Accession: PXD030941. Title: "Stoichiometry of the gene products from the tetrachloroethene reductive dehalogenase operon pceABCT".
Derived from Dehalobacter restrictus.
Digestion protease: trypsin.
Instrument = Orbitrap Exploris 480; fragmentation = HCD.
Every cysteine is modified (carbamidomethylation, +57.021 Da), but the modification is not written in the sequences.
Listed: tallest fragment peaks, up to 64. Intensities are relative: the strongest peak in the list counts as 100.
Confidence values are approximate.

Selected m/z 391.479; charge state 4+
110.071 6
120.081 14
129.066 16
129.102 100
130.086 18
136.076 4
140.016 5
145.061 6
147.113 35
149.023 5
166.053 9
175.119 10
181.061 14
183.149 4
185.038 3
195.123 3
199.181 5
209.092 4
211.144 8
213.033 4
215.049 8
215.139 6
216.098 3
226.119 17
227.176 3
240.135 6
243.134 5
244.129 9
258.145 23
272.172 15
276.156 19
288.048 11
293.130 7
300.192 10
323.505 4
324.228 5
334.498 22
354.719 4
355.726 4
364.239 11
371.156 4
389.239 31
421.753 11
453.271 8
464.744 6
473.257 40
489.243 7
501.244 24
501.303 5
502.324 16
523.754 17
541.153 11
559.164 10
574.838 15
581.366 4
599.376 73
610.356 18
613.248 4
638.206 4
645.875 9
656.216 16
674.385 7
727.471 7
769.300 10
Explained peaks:
m/z 175.119: y1 +R
m/z 272.172: y2 +P
m/z 501.303: y9++
m/z 574.838: y10++ +F
m/z 610.356: y11++ +A
m/z 645.875: y12++ +A
m/z 674.385: y13++ +G
m/z 120.081: Imm-F
Ranking:
#1 KSGAAFLRGGAFKPR	highly likely, 90%
Modified residues: none
Formula: C71H115N23O17
Theoretical neutral mass: 1561.8841 Da
Share of listed intensity explained: 11%
Observed mass: 1561.887 Da
Stretches of unproven order: K1-S2, L7-K13